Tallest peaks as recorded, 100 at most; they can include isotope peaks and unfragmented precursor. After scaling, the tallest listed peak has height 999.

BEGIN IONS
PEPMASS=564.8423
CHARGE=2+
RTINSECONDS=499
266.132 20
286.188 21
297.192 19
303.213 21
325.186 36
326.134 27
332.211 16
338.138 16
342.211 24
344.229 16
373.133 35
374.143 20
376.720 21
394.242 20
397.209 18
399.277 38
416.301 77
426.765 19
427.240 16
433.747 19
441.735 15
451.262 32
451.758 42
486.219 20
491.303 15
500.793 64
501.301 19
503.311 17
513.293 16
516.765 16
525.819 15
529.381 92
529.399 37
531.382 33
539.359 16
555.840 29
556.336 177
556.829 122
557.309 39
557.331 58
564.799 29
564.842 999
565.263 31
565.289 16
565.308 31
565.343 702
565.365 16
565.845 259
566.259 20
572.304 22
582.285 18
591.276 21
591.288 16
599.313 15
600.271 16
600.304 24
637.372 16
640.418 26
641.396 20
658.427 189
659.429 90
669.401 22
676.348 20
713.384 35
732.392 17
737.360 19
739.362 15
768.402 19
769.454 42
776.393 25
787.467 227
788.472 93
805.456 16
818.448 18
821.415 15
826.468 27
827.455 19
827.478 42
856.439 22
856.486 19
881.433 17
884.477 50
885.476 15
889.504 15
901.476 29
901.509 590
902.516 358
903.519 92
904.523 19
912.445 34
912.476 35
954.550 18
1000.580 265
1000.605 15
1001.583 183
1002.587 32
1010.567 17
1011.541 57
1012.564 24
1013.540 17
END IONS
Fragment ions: y2 +KR at 303.213, y3 +L at 416.301, y4 +I at 529.381, y5 +E at 658.427, y6 +E at 787.467, y6++ at 394.242, y7 +N at 901.509, y7++ at 451.262, y8 +V at 1000.580, y8++ at 500.793, b3 +KVN at 342.211, b5 +EE at 600.304, b6 +I at 713.384, b7 +L at 826.468, b8 +K at 954.550, y2-NH3 at 286.188, y3-NH3 at 399.277, y5-H2O at 640.418, y5-NH3 at 641.396, y6-H2O at 769.454, y7-NH3 at 884.477, b3-NH3 at 325.186, b5-H2O at 582.285, a5 at 572.304, precursor-H2O++ at 555.840, precursor-NH3++ at 556.336, precursor++ at 564.842, int NEE at 373.133, int NEEI at 486.219, y5 isotope at 659.429, y6 isotope at 788.472, y7-NH3 isotope at 885.476, y7 isotope at 902.516, y7 2nd isotope at 903.519, y7 3rd isotope at 904.523, y8 isotope at 1001.583, y8 2nd isotope at 1002.587
Candidates, best first:
- KVNEEILKR: near certain
PTMs: none; Elemental formula: C49H89N15O15; Calculated mass: 1127.6663 Da; Explained intensity: 63%; Bond coverage: 8 of 8; Precursor neutral mass: 1127.670 Da

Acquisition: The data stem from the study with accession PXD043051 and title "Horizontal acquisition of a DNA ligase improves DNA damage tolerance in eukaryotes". The sample was obtained from Adineta vaga. Conditions of this sample: material: whole animal soluble protein extract. Protease used: trypsin. Analysis was carried out on timsTOF Pro.